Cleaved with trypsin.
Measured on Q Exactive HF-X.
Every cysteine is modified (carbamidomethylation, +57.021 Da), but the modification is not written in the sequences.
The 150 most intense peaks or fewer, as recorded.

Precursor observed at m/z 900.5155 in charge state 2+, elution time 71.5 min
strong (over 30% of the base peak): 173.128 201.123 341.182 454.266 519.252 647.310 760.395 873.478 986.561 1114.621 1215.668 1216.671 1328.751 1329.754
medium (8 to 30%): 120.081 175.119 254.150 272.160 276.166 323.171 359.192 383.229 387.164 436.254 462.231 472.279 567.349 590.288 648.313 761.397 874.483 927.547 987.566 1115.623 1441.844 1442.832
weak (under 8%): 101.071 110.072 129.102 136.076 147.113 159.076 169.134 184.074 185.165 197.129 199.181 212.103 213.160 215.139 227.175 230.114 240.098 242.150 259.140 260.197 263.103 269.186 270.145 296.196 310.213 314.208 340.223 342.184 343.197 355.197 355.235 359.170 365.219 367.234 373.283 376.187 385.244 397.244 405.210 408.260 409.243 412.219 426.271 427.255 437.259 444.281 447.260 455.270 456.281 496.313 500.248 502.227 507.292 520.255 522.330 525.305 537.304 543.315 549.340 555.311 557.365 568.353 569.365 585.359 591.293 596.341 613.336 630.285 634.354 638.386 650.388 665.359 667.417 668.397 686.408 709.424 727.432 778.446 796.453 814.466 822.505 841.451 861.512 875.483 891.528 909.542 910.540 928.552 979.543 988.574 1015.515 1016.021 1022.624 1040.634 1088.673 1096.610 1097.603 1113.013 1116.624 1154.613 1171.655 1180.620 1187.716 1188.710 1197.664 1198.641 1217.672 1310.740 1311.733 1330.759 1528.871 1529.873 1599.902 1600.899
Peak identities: y1+ +R 175.12, y2+ +T 276.17, y3+ +E 405.21, y4+ +G 462.23, y5+ +G 519.25, y6+ +A 590.29, y7+ +G 647.31, y8+ +L 760.40, y9+ +L 873.48, y10+ +I 986.56, y11+ +Q 1114.62, y12+ +T 1215.67, y13+ +L 1328.75, y14+ +L 1441.84, y15+ +S 1528.87, y16+ +A 1599.90, b2+ +SI 201.12, b3+ +A 272.16, b4+ +S 359.19, b5+ +L 472.28, b6+ +L 585.36, b7+ +T 686.41, b8+ +Q 814.47, b9+ +I 927.55, b10+ +L 1040.63, y2-NH3+ 259.14, y5-NH3+ 502.23, y7-NH3+ 630.29, y11-H2O+ 1096.61, y11-NH3+ 1097.60, y12-H2O+ 1197.66, y12-NH3+ 1198.64, y13-H2O+ 1310.74, y13-NH3+ 1311.73, b3-H2O+ 254.15, b4-H2O+ 341.18, b5-H2O+ 454.27, b6-H2O+ 567.35, b7-H2O+ 668.40, b8-H2O+ 796.45, b9-H2O+ 909.54, b10-H2O+ 1022.62, a2+ 173.13, a5+ 444.28, a6+ 557.37, int AS 159.08, int LT-H2O 197.13, int LL-CO 199.18, int TQ-H2O 212.10, int LT 215.14, int LL 227.18, int TQ 230.11, int QI 242.15, int SLL-H2O 296.20, int SLL 314.21, int LTQ 343.20, int QIL 355.24, int IASL 385.24, int LLTQ 456.28, immonium Q 101.07, b4-H2O+ isotope 342.18, b5-H2O+ isotope 455.27, y5+ isotope 520.26, b6-H2O+ isotope 568.35, y6+ isotope 591.29, y7+ isotope 648.31, y8+ isotope 761.40, y9+ isotope 874.48, y9+ 2nd isotope 875.48, b9-H2O+ isotope 910.54, b9+ isotope 928.55, y10+ isotope 987.57, y10+ 2nd isotope 988.57, y11+ isotope 1115.62, y11+ 2nd isotope 1116.62, y12+ isotope 1216.67, y12+ 2nd isotope 1217.67, y13+ isotope 1329.75, y13+ 2nd isotope 1330.76, y15+ isotope 1529.87, y16+ isotope 1600.90
Ranking:
  SIASLLTQILLGAGGETR - 99%
Mods: none; Molecular formula: C78H138N22O26; Calculated monoisotopic mass: 1799.0153 Da; Error: +0.7 ppm; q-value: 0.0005; Precursor neutral mass: 1799.016 Da; Cleavage: one end was not made by the enzyme